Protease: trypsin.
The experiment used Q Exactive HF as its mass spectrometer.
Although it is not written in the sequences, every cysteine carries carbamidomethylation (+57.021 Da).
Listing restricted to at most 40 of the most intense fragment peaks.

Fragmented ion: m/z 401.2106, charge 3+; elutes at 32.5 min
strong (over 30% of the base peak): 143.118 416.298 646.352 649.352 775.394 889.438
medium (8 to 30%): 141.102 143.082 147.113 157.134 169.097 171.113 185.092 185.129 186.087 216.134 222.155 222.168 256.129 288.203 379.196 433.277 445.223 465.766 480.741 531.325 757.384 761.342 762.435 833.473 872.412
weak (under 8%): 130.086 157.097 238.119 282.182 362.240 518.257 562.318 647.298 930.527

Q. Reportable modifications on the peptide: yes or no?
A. None.

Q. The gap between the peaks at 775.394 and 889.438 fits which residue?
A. Peak-to-peak difference 114.044; matches asparagine (N), residue mass 114.043.

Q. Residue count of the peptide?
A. The peptide has 11 residues.

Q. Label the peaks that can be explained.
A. 147.113 -> y1, 416.298 -> y3, 531.325 -> y4, 646.352 -> y5, 775.394 -> y6, 889.438 -> y7, 445.223 -> y7++, 480.741 -> y8++, 171.113 -> b2, 130.086 -> y1-NH3, 757.384 -> y6-H2O, 379.196 -> y6-H2O++, 872.412 -> y7-NH3, 143.118 -> a2, 143.082 -> int AA, 186.087 -> int AN

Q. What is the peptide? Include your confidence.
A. GLAANEDDLRK
Probability correct: 99%
Next best: -
Further peaks fit a co-eluting peptide: IASPAISEASKK [z=3] - 185.129 -> b2, 362.240 -> y3, 433.277 -> y4, 562.318 -> y5, 649.352 -> y6, 762.435 -> y7, 833.473 -> y8, 930.527 -> y9